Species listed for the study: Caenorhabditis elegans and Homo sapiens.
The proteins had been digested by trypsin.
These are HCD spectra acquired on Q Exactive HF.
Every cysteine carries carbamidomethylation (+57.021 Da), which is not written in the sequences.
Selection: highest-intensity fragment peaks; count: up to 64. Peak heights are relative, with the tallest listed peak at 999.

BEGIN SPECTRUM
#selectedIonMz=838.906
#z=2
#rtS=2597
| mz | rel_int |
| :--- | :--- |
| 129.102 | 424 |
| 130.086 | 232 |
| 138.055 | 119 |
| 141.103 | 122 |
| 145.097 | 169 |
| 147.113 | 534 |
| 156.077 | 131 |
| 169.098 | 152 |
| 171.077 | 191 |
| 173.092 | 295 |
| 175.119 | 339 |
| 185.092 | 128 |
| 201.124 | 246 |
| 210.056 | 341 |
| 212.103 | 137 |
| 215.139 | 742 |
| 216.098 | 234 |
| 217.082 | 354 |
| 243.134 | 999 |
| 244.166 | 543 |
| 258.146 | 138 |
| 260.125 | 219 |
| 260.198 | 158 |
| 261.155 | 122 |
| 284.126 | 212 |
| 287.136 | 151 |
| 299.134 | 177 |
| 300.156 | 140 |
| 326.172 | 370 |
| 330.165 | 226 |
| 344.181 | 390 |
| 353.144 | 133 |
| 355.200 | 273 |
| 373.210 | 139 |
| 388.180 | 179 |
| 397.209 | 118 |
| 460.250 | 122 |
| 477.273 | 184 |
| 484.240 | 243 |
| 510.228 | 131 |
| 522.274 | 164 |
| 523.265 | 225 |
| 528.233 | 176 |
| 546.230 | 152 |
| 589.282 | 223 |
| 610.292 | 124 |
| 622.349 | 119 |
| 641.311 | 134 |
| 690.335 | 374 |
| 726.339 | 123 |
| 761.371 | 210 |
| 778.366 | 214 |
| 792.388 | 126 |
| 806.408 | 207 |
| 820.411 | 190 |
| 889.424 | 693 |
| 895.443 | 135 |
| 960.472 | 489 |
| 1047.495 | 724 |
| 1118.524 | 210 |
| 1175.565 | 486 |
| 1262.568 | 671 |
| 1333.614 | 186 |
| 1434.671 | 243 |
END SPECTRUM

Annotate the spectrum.
147.113: y1 +K, 244.166: y2 +P, 373.210: y3 +E, 589.282: y5 +SE, 690.335: y6 +T, 761.371: y7 +A, 889.424: y9 +GA, 960.472: y10 +A, 1047.495: y11 +S, 1118.524: y12 +A, 1262.568: y14 +SG, 1333.614: y15 +A, 1434.671: y16 +T, 243.134: b2 +IE, 344.181: b3 +T, 1175.565: b14, 129.102: y1-H2O, 130.086: y1-NH3, 355.200: y3-H2O, 326.172: b3-H2O, 397.209: b4-H2O, 484.240: b5-H2O, 215.139: a2, 145.097: internal-TA-CO, 173.092: internal-TA, 216.098: internal-ASG, 217.082: internal-SE, 260.125: internal-TAS, 287.136: internal-ASGA

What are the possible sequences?
IETASGASAGAATSEEPK - firm

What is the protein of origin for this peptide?
Zinc finger CCCH domain-containing protein 14 (sut-2, Q95XU6, Caenorhabditis elegans), residues 363 to 380.

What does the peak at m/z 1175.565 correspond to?
Ion: b14. m/z: 1175.565. Corresponds to the first 14 residues (IETASGASAGAATS), charge 1+.

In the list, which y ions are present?
y1, y2, y3, y5, y6, y7, y9, y10, y11, y12, y14, y15 and y16.